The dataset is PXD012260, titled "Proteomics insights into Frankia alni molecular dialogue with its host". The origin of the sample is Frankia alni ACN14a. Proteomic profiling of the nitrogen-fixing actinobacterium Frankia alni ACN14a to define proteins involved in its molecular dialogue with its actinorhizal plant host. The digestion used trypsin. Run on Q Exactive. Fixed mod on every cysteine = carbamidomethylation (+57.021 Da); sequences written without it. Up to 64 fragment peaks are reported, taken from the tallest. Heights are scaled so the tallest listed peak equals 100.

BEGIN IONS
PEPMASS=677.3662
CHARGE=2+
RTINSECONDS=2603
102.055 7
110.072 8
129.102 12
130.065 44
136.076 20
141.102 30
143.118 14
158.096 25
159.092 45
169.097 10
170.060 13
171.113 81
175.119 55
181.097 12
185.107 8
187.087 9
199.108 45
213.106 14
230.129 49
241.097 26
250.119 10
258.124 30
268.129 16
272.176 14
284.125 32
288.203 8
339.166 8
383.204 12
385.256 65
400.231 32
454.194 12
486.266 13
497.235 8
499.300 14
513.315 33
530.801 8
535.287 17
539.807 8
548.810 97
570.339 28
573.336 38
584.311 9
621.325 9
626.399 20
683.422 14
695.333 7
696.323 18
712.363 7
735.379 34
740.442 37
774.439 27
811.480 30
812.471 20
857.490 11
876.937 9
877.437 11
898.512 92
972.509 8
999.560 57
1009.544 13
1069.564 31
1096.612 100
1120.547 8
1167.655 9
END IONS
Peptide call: WAPTSANLQPLR
Posterior probability: 0.99
Not ruled out: -
PTMs: none; Calculated monoisotopic mass: 1352.7201 Da; Cleavages seen: 11 of 11; Protein: NADH dehydrogenase/NAD(P)H nitroreductase (FRAAL5471, Q0REK4); Residues whose order the peaks leave open: none
Interpreted peaks: 1096.612 [y10]; 548.810 [y10^2+]; 898.512 [y8]; 171.113 [int. PT-CO]; 385.256 [y3]; 999.560 [y9]; 175.119 [y1]; 230.129 [a2]; 199.108 [int. PT]; 159.092 [imm. W]; 740.442 [y6]; 513.315 [y4]; 258.124 [b2]; 141.102 [int. AP-CO]; 811.480 [y7]; 626.399 [y5]; 181.097 [int. PT-H2O]; 169.097 [int. AP]; 1167.655 [y11]; 288.203 [y2]; 539.807 [y10-H2O^2+]